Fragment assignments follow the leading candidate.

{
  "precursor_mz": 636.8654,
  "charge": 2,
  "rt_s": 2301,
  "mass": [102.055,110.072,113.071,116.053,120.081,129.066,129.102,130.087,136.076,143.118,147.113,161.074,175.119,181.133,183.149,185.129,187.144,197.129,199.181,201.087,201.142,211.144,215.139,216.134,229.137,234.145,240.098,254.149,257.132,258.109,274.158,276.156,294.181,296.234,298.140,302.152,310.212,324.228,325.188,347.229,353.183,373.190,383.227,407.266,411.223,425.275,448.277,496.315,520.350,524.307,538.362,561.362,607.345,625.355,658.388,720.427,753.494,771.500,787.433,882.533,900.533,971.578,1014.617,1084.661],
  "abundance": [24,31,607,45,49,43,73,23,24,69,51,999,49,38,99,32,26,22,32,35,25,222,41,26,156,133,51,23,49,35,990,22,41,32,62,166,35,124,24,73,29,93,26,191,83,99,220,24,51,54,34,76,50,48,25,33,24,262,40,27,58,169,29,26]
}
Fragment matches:
147.113	y1+ +K
234.145	y2+ +S
347.229	y3+ +L
448.277	y4+ +T
561.362	y5+ +I
771.500	y7+ +PL
900.533	y8+ +E
971.578	y9+ +A
1084.661	y10+ +I
302.152	b2+ +[Carbamidomethyl]-MI
373.190	b3+ +A
129.102	y1-H2O+
130.087	y1-NH3+
216.134	y2-H2O+
753.494	y7-H2O+
882.533	y8-H2O+
161.074	a1+
274.158	a2+
183.149	int PL-CO
185.129	int IA
187.144	int IT-CO
197.129	int IT-H2O
201.087	int AE
211.144	int PL
215.139	int IT
298.140	int AEP
324.228	int PLI
411.223	int IAEP
425.275	int PLIT
538.362	int PLITL
102.055	Imm-E
Rank 1: [Carbamidomethyl]-MIAEPLITLSK
Match confidence: very likely, 85%
Chemical formula: C57H101N13O17S; Calculated monoisotopic mass: 1271.7159 Da; Protein match: Large ribosomal subunit protein bL17 (rplQ, A0A177NJZ2); Protein positions: 46-56

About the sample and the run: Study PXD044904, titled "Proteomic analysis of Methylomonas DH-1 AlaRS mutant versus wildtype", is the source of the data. The biological source of the sample is Methylomonas sp. Recorded for this sample: strain: DH-1; material: cells; medium: nitrate mineral salts medium with 20% methane. Peptides were produced with trypsin as the protease. Run on Q Exactive Plus, fragmented with HCD.